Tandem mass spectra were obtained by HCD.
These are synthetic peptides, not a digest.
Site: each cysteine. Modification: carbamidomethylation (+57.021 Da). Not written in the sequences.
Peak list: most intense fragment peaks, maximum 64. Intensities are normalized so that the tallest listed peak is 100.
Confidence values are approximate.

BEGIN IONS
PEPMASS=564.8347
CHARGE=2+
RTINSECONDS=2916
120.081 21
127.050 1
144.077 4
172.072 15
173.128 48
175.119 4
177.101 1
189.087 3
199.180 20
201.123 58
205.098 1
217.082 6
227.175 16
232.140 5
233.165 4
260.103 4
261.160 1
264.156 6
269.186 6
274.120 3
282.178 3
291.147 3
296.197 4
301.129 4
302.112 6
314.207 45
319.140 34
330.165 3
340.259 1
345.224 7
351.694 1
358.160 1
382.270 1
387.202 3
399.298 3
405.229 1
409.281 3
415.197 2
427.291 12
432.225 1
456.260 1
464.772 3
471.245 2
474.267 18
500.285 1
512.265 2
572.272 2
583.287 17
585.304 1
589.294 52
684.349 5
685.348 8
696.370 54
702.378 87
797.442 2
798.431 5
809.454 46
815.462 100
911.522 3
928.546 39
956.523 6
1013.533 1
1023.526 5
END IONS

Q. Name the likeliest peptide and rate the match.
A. SLILIDELGR (confidence 0.99)

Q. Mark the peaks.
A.
173.13 a2
175.12 y1
199.18 int. LI-CO
201.12 b2
227.18 int. LI
232.14 y2
296.20 b3-H2O
314.21 b3
340.26 int. LIL
345.22 y3
351.69 y6²⁺
358.16 int. IDE
399.30 a4
409.28 b4-H2O
427.29 b4
456.26 y4-H2O
464.77 y8²⁺
471.25 int. LIDE
474.27 y4
572.27 y5-NH3
589.29 y5
685.35 y6-NH3
702.38 y6
798.43 y7-NH3
815.46 y7
911.52 y8-NH3
928.55 y8